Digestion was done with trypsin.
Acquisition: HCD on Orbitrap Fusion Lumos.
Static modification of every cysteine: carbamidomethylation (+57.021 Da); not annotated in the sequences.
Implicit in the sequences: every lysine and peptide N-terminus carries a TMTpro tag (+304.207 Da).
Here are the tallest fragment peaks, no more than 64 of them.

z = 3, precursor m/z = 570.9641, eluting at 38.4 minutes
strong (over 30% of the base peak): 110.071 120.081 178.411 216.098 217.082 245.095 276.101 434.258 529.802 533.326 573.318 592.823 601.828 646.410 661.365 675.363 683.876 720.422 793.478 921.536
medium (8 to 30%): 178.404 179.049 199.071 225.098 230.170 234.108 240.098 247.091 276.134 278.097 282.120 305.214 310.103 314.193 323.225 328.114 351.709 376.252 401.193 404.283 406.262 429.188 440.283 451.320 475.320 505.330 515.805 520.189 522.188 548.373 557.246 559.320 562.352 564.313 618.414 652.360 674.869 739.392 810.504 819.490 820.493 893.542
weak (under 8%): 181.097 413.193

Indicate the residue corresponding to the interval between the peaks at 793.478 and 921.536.
Measured gap 128.058 versus residue mass 128.059: a match to glutamine (Q).

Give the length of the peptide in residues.
Peptide length = 12 residues.

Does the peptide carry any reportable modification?
No, none to report.

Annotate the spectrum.
234.108 = y2, 434.258 = b1, 533.326 = b2, 646.410 = b3, 793.478 = b4, 921.536 = b5, 529.802 = b6²⁺, 573.318 = b7²⁺, 601.828 = b8²⁺, 675.363 = b9²⁺, 739.392 = b10²⁺, 216.098 = y2-H2O, 217.082 = y2-NH3, 564.313 = b7-H2O²⁺, 592.823 = b8-H2O²⁺, 406.262 = a1, 505.330 = a2, 618.414 = a3, 893.542 = a5, 225.098 = HS internal, 276.134 = FQ internal, 282.120 = HSG internal, 413.193 = FQH internal, 429.188 = HSGF internal, 110.071 = imm(H), 120.081 = imm(F), 305.214 = intact tag

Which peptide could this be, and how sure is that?
1. EVLFQHSGFQQS - confident

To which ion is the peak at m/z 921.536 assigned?
Identity of m/z 921.536: b5 - the first 5 residues (EVLFQ), charge 1+.